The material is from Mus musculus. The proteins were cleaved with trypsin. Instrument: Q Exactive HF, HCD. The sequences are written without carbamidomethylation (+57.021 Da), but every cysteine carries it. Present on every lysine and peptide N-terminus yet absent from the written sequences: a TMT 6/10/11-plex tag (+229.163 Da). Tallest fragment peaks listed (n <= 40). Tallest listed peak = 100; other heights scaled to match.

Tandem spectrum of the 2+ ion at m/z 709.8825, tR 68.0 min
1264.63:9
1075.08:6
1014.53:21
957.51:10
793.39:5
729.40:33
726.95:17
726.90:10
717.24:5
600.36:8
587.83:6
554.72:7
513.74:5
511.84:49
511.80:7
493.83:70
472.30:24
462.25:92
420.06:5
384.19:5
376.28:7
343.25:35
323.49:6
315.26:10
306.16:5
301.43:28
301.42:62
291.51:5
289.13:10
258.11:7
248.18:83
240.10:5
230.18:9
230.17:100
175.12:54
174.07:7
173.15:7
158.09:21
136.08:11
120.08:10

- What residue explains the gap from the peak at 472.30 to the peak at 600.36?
  Taking the difference yields 128.06, in agreement with glutamine (Q), residue mass 128.06.

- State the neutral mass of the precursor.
  A neutral mass of 1417.750 Da follows from (m/z − 1.00728) × 2.

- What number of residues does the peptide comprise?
  It contains 10 residues.

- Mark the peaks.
  230.17 -> tag ion, 462.25 -> y4, 175.12 -> y1, 343.25 -> b1, 729.40 -> b4, 472.30 -> b2, 158.09 -> y1-NH3, 1014.53 -> b7, 315.26 -> a1, 289.13 -> y2-NH3, 957.51 -> b6, 600.36 -> b3, 306.16 -> y2

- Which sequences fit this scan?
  {"LEQEIDGVMR": 0.99}

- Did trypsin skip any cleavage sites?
  The peptide contains none.

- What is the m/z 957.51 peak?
  The identity of the m/z 957.51 peak is b6: the first 6 residues (LEQEID), charge 1+.

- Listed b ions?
  b1, b2, b3, b4, b6 and b7.

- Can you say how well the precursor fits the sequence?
  The theoretical m/z is 709.8792, which gives an error of +4.7 ppm.